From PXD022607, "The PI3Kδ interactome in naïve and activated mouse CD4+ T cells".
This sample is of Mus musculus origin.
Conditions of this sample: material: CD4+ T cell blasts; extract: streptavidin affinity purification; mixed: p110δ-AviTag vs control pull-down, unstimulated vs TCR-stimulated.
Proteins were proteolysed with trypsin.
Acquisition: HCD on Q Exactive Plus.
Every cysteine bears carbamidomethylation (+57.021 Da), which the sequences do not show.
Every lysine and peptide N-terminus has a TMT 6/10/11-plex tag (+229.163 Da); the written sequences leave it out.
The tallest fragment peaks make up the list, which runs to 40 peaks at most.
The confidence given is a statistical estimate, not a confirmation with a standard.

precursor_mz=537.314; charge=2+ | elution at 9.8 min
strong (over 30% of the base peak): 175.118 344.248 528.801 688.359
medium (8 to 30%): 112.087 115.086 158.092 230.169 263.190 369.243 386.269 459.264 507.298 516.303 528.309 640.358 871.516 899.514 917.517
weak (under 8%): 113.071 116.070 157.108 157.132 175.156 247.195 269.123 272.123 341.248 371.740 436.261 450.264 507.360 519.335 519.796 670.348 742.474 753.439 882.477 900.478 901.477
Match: RSPSLER
Estimated confidence: 0.60
Observed mass: 1072.613 Da
Identified fragments: 528.801 (p-NH3^2), 175.118 (y1), 688.359 (y6), 386.269 (b1), 230.169 (whole tag), 871.516 (a6), 899.514 (b6), 528.309 (p-H2O^2), 158.092 (y1-NH3), 640.358 (b4-NH3), 112.087 (imm(R-NH3)), 157.108 (y1-H2O), 753.439 (b5-NH3), 670.348 (y6-H2O), 882.477 (b6-NH3), 272.123 (int. SPS)